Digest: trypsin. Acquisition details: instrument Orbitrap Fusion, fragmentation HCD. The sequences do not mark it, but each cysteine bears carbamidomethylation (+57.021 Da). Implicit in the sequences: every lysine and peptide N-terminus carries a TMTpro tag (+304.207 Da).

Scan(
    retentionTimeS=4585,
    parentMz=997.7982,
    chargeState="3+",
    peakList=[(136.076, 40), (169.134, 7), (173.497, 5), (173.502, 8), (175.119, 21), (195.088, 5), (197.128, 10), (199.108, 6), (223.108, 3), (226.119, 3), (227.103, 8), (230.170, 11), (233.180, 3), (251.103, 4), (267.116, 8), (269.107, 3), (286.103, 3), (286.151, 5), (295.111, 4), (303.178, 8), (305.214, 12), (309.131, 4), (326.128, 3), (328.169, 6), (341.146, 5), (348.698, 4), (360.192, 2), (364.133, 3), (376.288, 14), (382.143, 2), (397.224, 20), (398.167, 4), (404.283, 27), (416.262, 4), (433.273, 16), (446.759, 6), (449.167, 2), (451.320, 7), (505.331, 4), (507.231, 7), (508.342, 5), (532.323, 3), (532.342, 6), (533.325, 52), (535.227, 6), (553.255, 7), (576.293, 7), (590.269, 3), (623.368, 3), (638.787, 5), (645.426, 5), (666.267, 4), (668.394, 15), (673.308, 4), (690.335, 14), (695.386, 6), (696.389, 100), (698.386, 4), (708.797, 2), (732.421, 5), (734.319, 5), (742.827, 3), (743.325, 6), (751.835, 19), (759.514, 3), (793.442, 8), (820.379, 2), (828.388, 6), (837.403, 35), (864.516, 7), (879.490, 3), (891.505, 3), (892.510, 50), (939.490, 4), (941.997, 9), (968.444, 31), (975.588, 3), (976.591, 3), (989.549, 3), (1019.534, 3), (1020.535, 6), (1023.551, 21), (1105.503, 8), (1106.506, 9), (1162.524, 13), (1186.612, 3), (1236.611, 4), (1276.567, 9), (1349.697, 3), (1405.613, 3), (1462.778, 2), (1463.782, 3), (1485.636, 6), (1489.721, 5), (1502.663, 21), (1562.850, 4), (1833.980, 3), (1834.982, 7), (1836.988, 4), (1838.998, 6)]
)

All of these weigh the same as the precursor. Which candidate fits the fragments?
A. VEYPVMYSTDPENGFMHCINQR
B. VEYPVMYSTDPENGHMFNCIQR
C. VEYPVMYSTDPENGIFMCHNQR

The answer is B. Matched fragment ions of the b and y series: 19 for A, 23 for B and 18 for C.

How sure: confident
Ion assignments:
* 136.08 = Y immonium
* 169.13 = int. PV-CO
* 175.12 = y(1)
* 195.09 = int. GH
* 197.13 = int. PV
* 199.11 = int. PE-CO
* 223.11 = int. YS-CO
* 227.10 = int. PE
* 251.10 = int. YS
* 267.12 = int. MY-CO
* 269.11 = int. HM
* 286.15 = y(2)-NH3
* 295.11 = int. MY
* 303.18 = y(2)
* 305.21 = cleaved tag
* 309.13 = int. NGH
* 326.13 = int. GHM
* 328.17 = int. PVM
* 341.15 = int. PEN
* 360.19 = int. YPV
* 364.13 = int. MYS-H2O
* 376.29 = a(1)
* 382.14 = int. MYS
* 398.17 = int. PENG
* 404.28 = b(1)
* 416.26 = y(3)
* 505.33 = a(2)
* 533.33 = b(2)
* 535.23 = int. PENGH
* 553.26 = y(8)++
* 576.29 = y(4)
* 638.79 = y(10)++
* 666.27 = int. PENGHM
* 668.39 = a(3)
* 673.31 = y(5)-NH3
* 690.34 = y(5)
* 696.39 = b(3)
* 742.83 = y(12)-H2O++
* 743.33 = y(12)-NH3++
* 751.84 = y(12)++
* 793.44 = b(4)
* 820.38 = y(6)-NH3
* 837.40 = y(6)
* 864.52 = a(5)
* 892.51 = b(5)
* 968.44 = y(7)
* 1023.55 = b(6)
* 1105.50 = y(8)
* 1106.51 = y(8) iso1
* 1162.52 = y(9)
* 1186.61 = b(7)
* 1276.57 = y(10)
* 1405.61 = y(11)
* 1485.64 = y(12)-NH3
* 1489.72 = b(10)
* 1502.66 = y(12)